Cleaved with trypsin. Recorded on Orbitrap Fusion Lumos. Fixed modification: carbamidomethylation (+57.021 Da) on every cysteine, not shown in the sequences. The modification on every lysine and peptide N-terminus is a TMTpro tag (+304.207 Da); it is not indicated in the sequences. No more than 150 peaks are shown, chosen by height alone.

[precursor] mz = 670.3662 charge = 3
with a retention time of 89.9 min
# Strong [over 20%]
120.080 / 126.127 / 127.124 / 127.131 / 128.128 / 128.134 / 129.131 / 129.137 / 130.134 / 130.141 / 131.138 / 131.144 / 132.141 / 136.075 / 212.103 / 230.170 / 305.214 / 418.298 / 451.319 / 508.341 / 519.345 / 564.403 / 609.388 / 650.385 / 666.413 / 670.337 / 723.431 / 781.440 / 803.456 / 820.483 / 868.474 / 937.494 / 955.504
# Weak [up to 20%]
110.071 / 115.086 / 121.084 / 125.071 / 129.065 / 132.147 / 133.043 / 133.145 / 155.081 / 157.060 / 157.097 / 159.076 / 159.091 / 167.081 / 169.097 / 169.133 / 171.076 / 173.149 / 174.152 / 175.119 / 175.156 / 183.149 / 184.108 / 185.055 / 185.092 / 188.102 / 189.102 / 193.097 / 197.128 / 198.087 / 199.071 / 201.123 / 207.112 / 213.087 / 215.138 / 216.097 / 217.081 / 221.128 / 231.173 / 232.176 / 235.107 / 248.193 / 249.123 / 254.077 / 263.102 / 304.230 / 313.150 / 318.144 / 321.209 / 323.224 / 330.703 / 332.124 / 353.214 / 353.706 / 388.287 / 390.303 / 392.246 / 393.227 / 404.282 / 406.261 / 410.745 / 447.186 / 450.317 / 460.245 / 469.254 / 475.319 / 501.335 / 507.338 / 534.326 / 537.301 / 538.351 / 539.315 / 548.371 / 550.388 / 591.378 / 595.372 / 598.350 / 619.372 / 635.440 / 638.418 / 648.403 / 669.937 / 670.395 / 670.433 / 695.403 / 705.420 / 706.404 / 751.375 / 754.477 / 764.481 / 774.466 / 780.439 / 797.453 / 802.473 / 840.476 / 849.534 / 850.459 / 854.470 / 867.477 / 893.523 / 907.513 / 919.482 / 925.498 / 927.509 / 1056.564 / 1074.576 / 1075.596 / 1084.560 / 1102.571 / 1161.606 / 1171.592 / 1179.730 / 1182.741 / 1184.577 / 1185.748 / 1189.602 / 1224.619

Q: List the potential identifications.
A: LTFDSSFSPNTGK
ID confidence: very high

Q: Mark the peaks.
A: 120.080 = immonium F; 121.084 = immonium F M+1; 126.127 = tag reporter; 127.124 = tag reporter; 127.131 = tag reporter; 128.128 = tag reporter; 128.134 = tag reporter; 129.131 = tag reporter; 129.137 = tag reporter; 130.134 = tag reporter; 130.141 = tag reporter; 131.138 = tag reporter; 131.144 = tag reporter; 132.141 = tag reporter; 132.147 = tag reporter; 133.145 = tag reporter; 157.097 = int SP-CO; 159.076 = int TG; 167.081 = int SP-H2O; 184.108 = int PN-CO; 185.092 = int SP; 188.102 = int NT-CO; 198.087 = int NT-H2O; 207.112 = int SF-CO; 212.103 = int PN; 216.097 = int NT; 221.128 = int TF-CO; 235.107 = int SF; 249.123 = int TF; 263.102 = int FD; 305.214 = cleaved tag; 313.150 = int PNT; 353.214 = y4-H2O++; 353.706 = y4-NH3++; 390.303 = a1+; 410.745 = y5++; 418.298 = b1+; 451.319 = y1+; 501.335 = b2-H2O+; 508.341 = y2+; 519.345 = b2+; 591.378 = y3-H2O+; 609.388 = y3+; 638.418 = a3+; 648.403 = b3-H2O+; 666.413 = b3+; 705.420 = y4-H2O+; 706.404 = y4-NH3+; 723.431 = y4+; 781.440 = b4+; 802.473 = y5-H2O+; 803.456 = y5-NH3+; 820.483 = y5+; 840.476 = a5+; 850.459 = b5-H2O+; 868.474 = b5+; 907.513 = y6+; 927.509 = a6+; 937.494 = b6-H2O+; 955.504 = b6+; 1074.576 = a7+; 1084.560 = b7-H2O+; 1102.571 = b7+; 1161.606 = a8+; 1171.592 = b8-H2O+; 1189.602 = b8+

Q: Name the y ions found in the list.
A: y1, y2, y3, y4, y5 and y6.

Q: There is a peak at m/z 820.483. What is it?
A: Ion y5+ is the peak at m/z 820.483: the last 5 residues (PNTGK), charge 1+.

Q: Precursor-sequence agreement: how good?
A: Theoretical m/z = 670.3660, thus error = +0.3 ppm.